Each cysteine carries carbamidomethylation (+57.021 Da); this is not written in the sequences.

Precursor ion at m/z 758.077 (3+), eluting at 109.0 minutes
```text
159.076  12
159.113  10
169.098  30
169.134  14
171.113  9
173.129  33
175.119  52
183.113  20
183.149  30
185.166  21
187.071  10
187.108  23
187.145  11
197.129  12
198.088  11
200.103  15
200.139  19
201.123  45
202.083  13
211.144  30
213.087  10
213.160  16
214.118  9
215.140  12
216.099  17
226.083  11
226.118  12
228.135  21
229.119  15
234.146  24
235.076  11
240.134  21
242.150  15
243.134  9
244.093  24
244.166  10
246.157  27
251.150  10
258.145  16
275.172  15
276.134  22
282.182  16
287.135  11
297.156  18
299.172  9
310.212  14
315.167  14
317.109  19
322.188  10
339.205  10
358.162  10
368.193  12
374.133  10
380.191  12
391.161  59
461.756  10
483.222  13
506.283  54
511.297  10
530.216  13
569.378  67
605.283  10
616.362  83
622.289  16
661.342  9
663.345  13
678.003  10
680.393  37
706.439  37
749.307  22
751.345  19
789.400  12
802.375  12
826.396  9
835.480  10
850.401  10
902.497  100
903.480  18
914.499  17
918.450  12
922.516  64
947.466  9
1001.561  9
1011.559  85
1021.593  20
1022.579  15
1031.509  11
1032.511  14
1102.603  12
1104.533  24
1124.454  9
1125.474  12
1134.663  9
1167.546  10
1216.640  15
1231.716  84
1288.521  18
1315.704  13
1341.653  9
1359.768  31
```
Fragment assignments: {"175.119": "y1 +R", "246.157": "y2 +A", "569.378": "y5 +PII", "706.439": "y6 +H", "835.480": "y7 +E", "922.516": "y8 +S", "461.756": "y8²⁺", "1021.593": "y9 +V", "511.297": "y9²⁺", "1134.663": "y10 +L", "1231.716": "y11 +P", "616.362": "y11²⁺", "1359.768": "y13 +GA", "680.393": "y13²⁺", "187.108": "b2 +VS", "258.145": "b3 +A", "169.098": "b2-H2O", "240.134": "b3-H2O", "368.193": "b4-H2O", "483.222": "b5-NH3", "159.113": "a2", "226.118": "internal GAP", "228.135": "internal GIG", "242.150": "internal IGA", "282.182": "internal APL", "287.135": "internal SAQ", "299.172": "internal GIGA", "310.212": "internal PLV", "339.205": "internal IGAP", "663.345": "internal PLVSEH"}
Shortlist: {"VSAQNENGIGAPLVSEHPIIAR": "very high, 99%"}
Elemental formula: C98H162N30O32
Calculated mass: 2271.1971 Da
Bonds covered: 12 of 21
Source protein: Twitchin (unc-22, Q23551)
Species: Caenorhabditis elegans

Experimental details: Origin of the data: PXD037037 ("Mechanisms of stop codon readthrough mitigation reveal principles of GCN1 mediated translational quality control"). The study's record names Caenorhabditis elegans and Homo sapiens. Proteins were cut into peptides with trypsin. Measured on Q Exactive HF (HCD).